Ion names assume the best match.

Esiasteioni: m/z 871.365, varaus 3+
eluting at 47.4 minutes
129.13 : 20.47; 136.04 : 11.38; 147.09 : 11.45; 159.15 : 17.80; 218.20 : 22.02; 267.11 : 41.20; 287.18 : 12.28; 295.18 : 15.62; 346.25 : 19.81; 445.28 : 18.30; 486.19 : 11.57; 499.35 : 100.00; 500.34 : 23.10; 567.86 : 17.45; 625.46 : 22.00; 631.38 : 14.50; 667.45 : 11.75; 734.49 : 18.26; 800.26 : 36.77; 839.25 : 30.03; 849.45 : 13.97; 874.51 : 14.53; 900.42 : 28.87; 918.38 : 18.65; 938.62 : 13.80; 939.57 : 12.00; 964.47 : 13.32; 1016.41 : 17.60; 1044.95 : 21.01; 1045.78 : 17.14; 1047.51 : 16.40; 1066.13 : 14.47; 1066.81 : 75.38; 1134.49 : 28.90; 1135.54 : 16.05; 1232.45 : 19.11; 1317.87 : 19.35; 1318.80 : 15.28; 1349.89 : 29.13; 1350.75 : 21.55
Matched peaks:
* 129.13 = y(1)-H2O
* 136.04 = immonium Y
* 147.09 = y(1)
* 218.20 = y(2)
* 267.11 = a(2)
* 295.18 = b(2)
* 346.25 = y(3)
* 445.28 = y(4)
* 567.86 = y(11)-H3PO4^2
* 625.46 = b(11)-H2O^2
* 631.38 = y(6)
* 667.45 = b(5)
* 734.49 = b(13)^2 or y(7)
* 849.45 = y(8)
* 918.38 = y(9)-H3PO4
* 964.47 = b(8)
* 1016.41 = y(9)
* 1047.51 = y(10)-H3PO4
* 1232.45 = y(11)
Ranking:
  MYEDKPLSSESLSES[+79.9663]DCGEVQAK (probable, 90%)
  MYEDKPLSSESLS[+79.9663]ESDCGEVQAK (unlikely, 5%)
Same sequence; the site is what is uncertain.
Monoisotopic mass: 2611.0707 Da; Bond coverage: 11 of 22; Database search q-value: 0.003; From protein: Protein FAM133B (Fam133b, Q9CVI2); Residues: 183-205; Organism: Mus musculus; Observed mass: 2611.073 Da

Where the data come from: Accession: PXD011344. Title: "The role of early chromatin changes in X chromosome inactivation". Sample source (organism): Mus musculus. Recorded for this sample: strain: TX1072 female embryonic stem cell line or derived clone; material: embryonic stem cell nuclear extract; extract: anti-FLAG immunoprecipitation, on-bead digest. Protease used: trypsin. Data were collected with HCD fragmentation on Orbitrap Fusion. Low-resolution MS/MS; allow 0.5 m/z on fragment masses.